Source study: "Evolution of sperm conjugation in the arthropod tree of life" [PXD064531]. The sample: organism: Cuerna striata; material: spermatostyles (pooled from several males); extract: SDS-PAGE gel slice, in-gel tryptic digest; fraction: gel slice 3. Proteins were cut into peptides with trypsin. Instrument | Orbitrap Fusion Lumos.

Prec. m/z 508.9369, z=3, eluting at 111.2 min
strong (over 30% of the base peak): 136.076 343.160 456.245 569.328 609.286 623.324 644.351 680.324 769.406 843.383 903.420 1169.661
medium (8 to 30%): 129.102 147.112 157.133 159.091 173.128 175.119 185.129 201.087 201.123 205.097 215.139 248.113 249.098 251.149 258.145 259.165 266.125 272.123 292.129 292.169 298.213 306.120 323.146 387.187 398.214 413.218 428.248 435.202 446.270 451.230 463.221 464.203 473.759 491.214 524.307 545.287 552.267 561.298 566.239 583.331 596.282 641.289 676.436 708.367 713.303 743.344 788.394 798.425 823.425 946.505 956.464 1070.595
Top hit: IAAEAILYAGFEEK [almost certain]
Mods: none; Formula: C71H109N15O22; Calculated monoisotopic mass: 1523.7872 Da; Precursor error: +1.1 ppm; Bond coverage: 8 of 13; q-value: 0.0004; Protein: Uncharacterized protein (g.18463, A0A1B6FHW4); Position in protein: 102-115; Precursor neutral mass: 1523.789 Da; Residues the ladder does not order: I1-A2, A3-A5, F11-E13
Labelled peaks: y_1 147.112 | y_4 552.267 | y_5 609.286 | y_6 680.324 | y_7 843.383 | y_8 956.464 | b_2 185.129 | b_5 456.245 | b_6 569.328 | y_1-H2O 129.102 | y_2-H2O 258.145 | y_3-H2O 387.187 | a_2 157.133 | a_5 428.248 | AAE internal 272.123 | YAG internal 292.129 | AIL internal 298.213 | AAEA internal 343.160 | imm. Y 136.076